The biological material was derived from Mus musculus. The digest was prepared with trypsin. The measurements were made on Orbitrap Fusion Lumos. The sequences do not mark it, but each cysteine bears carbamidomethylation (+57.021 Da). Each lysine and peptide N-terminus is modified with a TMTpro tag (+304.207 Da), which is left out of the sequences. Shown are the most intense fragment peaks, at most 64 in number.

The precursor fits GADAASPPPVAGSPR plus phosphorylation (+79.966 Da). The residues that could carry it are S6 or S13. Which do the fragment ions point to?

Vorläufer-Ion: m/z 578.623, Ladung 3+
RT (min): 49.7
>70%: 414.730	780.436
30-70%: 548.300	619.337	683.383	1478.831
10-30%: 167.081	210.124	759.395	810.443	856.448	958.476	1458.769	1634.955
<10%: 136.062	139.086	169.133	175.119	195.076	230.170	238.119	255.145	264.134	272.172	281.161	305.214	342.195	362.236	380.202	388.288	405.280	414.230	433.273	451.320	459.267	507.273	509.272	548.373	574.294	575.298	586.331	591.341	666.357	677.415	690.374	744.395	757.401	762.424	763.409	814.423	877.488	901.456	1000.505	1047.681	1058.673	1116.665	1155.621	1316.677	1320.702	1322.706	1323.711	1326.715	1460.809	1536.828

It sits on S6: GADAAS(ph)PPPVAGSPR. Ion(s) y7 at 683.383, y8 at 780.436 and y9 at 877.488: match for S6, no match for S13.

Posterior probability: 0.99
Matched peaks:
175.119: y1
255.145: y2-NH3
272.172: y2
305.214: cleaved tag
342.195: y7(2+)
362.236: b1
405.280: a2
433.273: b2
509.272: y11-H3PO4(2+)
548.300: b3
586.331: y6
591.341: a4
619.337: b4
666.357: y7-NH3
683.383: y7
690.374: b5
759.395: b6-H3PO4
762.424: y8-H2O
763.409: y8-NH3
780.436: y8
856.448: b7-H3PO4
877.488: y9